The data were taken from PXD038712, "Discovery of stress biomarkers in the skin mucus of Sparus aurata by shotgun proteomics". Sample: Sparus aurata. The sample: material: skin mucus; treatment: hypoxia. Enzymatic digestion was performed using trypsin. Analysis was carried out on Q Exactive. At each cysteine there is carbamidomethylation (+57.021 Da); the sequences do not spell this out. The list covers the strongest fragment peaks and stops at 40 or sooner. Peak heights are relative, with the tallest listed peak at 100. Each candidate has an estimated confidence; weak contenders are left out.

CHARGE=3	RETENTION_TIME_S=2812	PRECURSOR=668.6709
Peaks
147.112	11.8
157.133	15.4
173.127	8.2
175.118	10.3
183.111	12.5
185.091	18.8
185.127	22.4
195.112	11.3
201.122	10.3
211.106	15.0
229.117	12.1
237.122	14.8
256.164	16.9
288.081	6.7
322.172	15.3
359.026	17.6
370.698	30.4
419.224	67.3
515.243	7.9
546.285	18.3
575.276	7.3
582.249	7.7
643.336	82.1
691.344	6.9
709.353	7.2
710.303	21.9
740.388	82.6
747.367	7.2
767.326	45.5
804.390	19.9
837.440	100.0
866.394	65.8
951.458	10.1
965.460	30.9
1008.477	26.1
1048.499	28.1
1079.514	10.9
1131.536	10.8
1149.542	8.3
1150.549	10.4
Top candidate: (ac)-SVESHQGVVTTPPPPSGGTK - confident
Modified residues: acetylation on the N-terminus
Theoretical neutral mass: 2002.9960 Da
Mass error: -2.5 ppm
Bond coverage: 11 of 19
Protein's organism: Sparus aurata
Order not fixed by the main ion series: S1-V2, E3-H5, P15-T19
Peak labels:
147.112  y1
185.091  int(PS)
195.112  int(PP)
201.122  a2
211.106  b2-H2O
229.117  b2
256.164  int(GVV)
322.172  y7++
370.698  y8++
419.224  y9++
546.285  y6
575.276  b11-H2O++
582.249  b5
643.336  y7
710.303  b6
740.388  y8
767.326  b7
837.440  y9
866.394  b8
965.460  b9
1048.499  b10-H2O
1149.542  b11-H2O
1150.549  b11-H2O isotope